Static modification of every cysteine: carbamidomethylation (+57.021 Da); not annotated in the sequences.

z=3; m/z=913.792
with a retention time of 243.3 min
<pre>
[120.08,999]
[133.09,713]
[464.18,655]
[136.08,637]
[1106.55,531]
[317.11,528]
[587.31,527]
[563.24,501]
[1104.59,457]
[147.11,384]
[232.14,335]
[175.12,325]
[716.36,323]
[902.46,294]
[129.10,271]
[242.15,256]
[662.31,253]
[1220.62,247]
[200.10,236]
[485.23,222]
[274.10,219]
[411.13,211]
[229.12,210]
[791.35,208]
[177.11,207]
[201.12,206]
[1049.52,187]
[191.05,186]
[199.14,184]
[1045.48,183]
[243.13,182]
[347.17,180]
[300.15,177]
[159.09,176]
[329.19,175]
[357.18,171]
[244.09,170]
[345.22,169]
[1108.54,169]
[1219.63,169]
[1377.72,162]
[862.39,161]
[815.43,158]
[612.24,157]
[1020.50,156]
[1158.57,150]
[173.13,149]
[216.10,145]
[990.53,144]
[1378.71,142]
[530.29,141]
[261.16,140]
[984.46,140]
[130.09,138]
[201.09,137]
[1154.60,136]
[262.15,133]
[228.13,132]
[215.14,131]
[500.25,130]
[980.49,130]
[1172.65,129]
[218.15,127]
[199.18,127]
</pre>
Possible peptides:
* VVAQSTNSEEIIEGEYNTVM[Oxidation]LAIGR [90%]
Modifications: oxidation on M20
Calculated mass: 2738.3433 Da
Intensity explained: 14%
Bond coverage: 8 of 24
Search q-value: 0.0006
Protein: Thioredoxin reductase 1, cytoplasmic (TXNRD1, Q16881)
Protein positions: 419-443
Species: Homo sapiens
Observed mass: 2738.354 Da
Explained peaks:
- imm. Y, 136.08
- y1, 175.12
- b2, 199.14
- y2, 232.14
- y3, 345.22
- y9, 990.53
- y18 2+, 1020.50
- b10, 1045.48
- b11, 1158.57

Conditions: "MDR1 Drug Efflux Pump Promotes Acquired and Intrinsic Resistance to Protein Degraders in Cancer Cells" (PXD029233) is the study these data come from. Taxon: Homo sapiens. Experimental condition: strain: SUM159; material: cancer cells; resistance: MZ1-resistant; extract: total proteome. Peptides were generated by digestion with trypsin. The technique used to fragment the peptides was HCD.